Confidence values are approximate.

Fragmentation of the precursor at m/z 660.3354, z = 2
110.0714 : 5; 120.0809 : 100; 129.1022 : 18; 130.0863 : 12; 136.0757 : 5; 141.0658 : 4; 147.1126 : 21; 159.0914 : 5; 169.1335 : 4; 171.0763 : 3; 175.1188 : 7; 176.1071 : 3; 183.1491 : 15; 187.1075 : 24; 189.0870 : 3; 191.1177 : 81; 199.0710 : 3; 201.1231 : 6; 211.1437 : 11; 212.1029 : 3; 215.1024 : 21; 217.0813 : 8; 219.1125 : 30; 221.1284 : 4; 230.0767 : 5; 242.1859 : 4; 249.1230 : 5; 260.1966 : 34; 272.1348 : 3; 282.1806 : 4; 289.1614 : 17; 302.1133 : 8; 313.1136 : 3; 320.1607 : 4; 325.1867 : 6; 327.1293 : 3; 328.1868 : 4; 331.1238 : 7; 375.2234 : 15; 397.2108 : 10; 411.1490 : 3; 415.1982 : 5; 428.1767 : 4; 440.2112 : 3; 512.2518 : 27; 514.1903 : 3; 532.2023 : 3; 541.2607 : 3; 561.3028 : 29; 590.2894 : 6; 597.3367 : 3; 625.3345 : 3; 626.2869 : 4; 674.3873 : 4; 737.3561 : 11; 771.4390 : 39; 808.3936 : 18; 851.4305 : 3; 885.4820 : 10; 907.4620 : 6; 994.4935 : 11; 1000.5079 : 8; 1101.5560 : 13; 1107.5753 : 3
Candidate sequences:
1) AFTDNPIWDLK [firm, 99%]
PTMs: none
Calculated monoisotopic mass: 1318.6558 Da
Mass error: +0.4 ppm
Matched intensity: 74%
Backbone bonds with an ion: 9 of 10
Precursor neutral mass: 1318.656 Da
Stretches of unproven order: A1-F2
Peak identities:
110.0714 : 5 [?]; 120.0809 : 100 [immonium F]; 129.1022 : 18 [y1-H2O]; 130.0863 : 12 [y1-NH3]; 136.0757 : 5 [?]; 141.0658 : 4 [?]; 147.1126 : 21 [y1]; 159.0914 : 5 [immonium W]; 169.1335 : 4 [?]; 171.0763 : 3 [?]; 175.1188 : 7 [?]; 176.1071 : 3 [?]; 183.1491 : 15 [internal PI-CO]; 187.1075 : 24 [?]; 189.0870 : 3 [internal TD-CO]; 191.1177 : 81 [a2]; 199.0710 : 3 [internal TD-H2O]; 201.1231 : 6 [?]; 211.1437 : 11 [internal PI]; 212.1029 : 3 [internal NP]; 215.1024 : 21 [?]; 217.0813 : 8 [internal TD]; 219.1125 : 30 [b2]; 221.1284 : 4 [internal FT-CO]; 230.0767 : 5 [internal DN]; 242.1859 : 4 [y2-H2O]; 249.1230 : 5 [internal FT]; 260.1966 : 34 [y2]; 272.1348 : 3 [?]; 282.1806 : 4 [?]; 289.1614 : 17 [?]; 302.1133 : 8 [internal WD]; 313.1136 : 3 [internal TDN-H2O]; 320.1607 : 4 [b3]; 325.1867 : 6 [internal NPI]; 327.1293 : 3 [internal DNP]; 328.1868 : 4 [?]; 331.1238 : 7 [internal TDN]; 375.2234 : 15 [y3]; 397.2108 : 10 [?]; 411.1490 : 3 [?]; 415.1982 : 5 [internal IWD]; 428.1767 : 4 [internal TDNP]; 440.2112 : 3 [internal DNPI]; 512.2518 : 27 [internal PIWD]; 514.1903 : 3 [?]; 532.2023 : 3 [b5-NH3]; 541.2607 : 3 [?]; 561.3028 : 29 [y4]; 590.2894 : 6 [?]; 597.3367 : 3 [?]; 625.3345 : 3 [internal PIWDL]; 626.2869 : 4 [?]; 674.3873 : 4 [y5]; 737.3561 : 11 [?]; 771.4390 : 39 [y6]; 808.3936 : 18 [?]; 851.4305 : 3 [?]; 885.4820 : 10 [y7]; 907.4620 : 6 [?]; 994.4935 : 11 [?]; 1000.5079 : 8 [y8]; 1101.5560 : 13 [y9]; 1107.5753 : 3 [?]

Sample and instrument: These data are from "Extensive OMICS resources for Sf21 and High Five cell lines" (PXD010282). The study's record names Spodoptera frugiperda and Trichoplusia ni. The sample: strain: Sf21; material: cells; extract: tryptic peptides, high pH reversed-phase prefractionated; method: MaxQuant Andromeda peak list, HCD FTMS. Cleaved with trypsin. Fragments with a clear isotope pattern were recalculated as singly charged ions.